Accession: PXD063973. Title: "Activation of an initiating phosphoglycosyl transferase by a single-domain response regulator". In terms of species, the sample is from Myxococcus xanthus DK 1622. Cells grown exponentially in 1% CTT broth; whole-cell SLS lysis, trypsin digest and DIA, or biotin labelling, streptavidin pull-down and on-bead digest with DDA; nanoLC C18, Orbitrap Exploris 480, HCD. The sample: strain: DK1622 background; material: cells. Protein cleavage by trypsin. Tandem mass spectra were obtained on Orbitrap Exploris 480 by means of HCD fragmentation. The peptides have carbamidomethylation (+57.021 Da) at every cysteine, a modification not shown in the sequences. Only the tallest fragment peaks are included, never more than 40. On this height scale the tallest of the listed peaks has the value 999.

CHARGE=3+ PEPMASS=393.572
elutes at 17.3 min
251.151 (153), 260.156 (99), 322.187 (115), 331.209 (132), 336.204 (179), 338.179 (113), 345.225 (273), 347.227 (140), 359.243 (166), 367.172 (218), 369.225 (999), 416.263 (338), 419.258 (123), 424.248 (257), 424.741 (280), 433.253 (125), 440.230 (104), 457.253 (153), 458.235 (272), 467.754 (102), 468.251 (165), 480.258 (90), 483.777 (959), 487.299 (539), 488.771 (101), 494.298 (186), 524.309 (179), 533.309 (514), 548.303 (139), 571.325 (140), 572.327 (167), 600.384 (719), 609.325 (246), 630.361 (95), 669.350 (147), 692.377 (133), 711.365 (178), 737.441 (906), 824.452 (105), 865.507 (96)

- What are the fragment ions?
  251.151 int(HL), 359.243 y3, 367.172 int(TQH), 369.225 y6^2+, 424.741 y7-NH3^2+, 433.253 y7^2+, 480.258 int(TQHL), 483.777 y8^2+, 487.299 y4, 524.309 y9-H2O^2+, 533.309 y9^2+, 600.384 y5, 737.441 y6, 865.507 y7

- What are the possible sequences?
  {"LVTQHLQLAR": "confident, 99%"}
Further peaks fit a co-eluting peptide: VHVLQDAALGR [z=3] - 336.204 b3, 345.225 y3, 416.263 y4, 692.377 b6